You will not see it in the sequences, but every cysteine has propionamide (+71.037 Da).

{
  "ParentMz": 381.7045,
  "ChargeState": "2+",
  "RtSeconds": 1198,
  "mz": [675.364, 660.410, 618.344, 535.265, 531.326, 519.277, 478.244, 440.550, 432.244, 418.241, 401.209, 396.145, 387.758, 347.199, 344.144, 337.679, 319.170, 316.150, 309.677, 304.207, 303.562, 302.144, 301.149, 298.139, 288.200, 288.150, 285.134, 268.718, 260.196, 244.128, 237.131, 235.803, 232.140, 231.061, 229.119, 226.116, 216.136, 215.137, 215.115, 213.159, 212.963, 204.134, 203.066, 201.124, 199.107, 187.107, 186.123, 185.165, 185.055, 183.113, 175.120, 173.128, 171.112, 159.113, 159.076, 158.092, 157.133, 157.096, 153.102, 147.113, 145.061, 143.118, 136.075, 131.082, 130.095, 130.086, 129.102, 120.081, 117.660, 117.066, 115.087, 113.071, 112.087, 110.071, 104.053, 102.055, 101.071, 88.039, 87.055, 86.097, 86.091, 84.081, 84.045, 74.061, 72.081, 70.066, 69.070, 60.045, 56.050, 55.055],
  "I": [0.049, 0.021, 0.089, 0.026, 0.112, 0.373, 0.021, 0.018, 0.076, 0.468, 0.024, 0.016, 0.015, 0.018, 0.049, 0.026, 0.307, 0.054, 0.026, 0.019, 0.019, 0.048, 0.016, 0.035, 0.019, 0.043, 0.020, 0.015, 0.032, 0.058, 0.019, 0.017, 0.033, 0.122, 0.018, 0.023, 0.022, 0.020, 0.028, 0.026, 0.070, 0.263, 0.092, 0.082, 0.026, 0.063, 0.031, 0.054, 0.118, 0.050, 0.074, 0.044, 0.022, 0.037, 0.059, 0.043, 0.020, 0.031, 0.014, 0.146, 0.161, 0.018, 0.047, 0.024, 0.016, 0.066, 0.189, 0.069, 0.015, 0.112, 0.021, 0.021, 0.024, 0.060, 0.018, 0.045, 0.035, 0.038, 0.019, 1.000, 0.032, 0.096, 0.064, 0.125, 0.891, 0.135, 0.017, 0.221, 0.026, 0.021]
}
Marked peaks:
86.10	imm. L/I
72.08	imm. V
519.28	y5
204.13	y2
60.05	a1
129.10	y1-H2O
145.06	b2
147.11	y1
117.07	a2
84.08	imm. K-NH3
618.34	y6
201.12	int(SL)
432.24	y4
130.09	y1-NH3
187.11	y2-NH3
244.13	b3
316.15	int(SLD)
183.11	int(SL-H2O)
675.36	y7
173.13	int(SL-CO)
88.04	imm. D
298.14	int(SLD-H2O)
186.12	y2-H2O
157.10	int(GV)
309.68	y6²⁺
226.12	b3-H2O
216.14	a3
229.12	int(LD)
301.15	y3-H2O
Putative peptide: SGVSLDGK - 0.99
Modifications: none; Backbone bonds with an ion: 6 of 7; Protein match: Monofunctional C1-tetrahydrofolate synthase, mitochondrial (MTHFD1L, Q0VCR7); Position in protein: 212-219; Taxon: Bos taurus; Neutral mass: 761.394 Da; Order not fixed by the main ion series: L5-D6
Likely interfering peptide: DDIVSGR (2+), giving y1 175.12, b2 231.06, y2 232.14, y3 319.17, b3 344.14, y4 418.24, y5 531.33

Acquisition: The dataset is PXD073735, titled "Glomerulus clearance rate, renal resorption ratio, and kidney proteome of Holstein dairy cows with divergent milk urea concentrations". The sample was sourced from Bos taurus. Sample conditions: strain: German Holstein; material: kidney cortex and medulla; medium: total mixed ration, 15% crude protein. Digested with trypsin. Note that the instrument was Q Exactive HF.